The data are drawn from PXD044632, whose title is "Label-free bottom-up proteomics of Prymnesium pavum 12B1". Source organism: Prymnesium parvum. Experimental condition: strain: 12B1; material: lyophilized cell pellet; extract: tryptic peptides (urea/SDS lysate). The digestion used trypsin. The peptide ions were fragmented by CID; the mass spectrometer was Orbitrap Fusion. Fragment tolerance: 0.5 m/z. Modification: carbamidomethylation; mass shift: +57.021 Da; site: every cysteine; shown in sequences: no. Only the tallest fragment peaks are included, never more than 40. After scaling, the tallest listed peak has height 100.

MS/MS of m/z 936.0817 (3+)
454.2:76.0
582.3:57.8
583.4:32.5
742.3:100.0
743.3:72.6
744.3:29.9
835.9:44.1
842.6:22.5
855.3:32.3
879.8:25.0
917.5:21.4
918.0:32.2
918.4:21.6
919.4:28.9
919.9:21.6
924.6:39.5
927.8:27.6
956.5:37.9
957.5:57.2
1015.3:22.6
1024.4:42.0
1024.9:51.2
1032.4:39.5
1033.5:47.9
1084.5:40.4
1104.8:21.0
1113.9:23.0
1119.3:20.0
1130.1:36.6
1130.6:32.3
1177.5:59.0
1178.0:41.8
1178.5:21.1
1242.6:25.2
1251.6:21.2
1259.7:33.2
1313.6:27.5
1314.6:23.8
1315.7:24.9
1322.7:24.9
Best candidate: LPQGSQSCSSPLAGDTTYTLCGAFCK
Confidence in the match: probable, 90%
Modified residues: only the fixed ones
Calculated monoisotopic mass: 2805.2408 Da
Explained intensity: 33%
Bonds covered: 8 of 25
From protein: Uncharacterized protein (AB1Y20_023389, A0AB34JD40)
Residues: 14-39
Taxon: Prymnesium parvum
Neutral mass: 2805.223 Da
Peptide ends: one end was not made by the enzyme
Order taken from the database: L1-S10, P11-L12, G14-Y18, G22-A23, F24-K26
Labelled peaks:
* 454.2 = y(3)+
* 582.3 = y(5)+
* 742.3 = y(6)+
* 855.3 = y(7)+
* 956.5 = y(8)+
* 1032.4 = b(10)+
* 1177.5 = b(23)++
* 1242.6 = b(12)+
* 1313.6 = b(13)+
* 1314.6 = b(13)+ 13C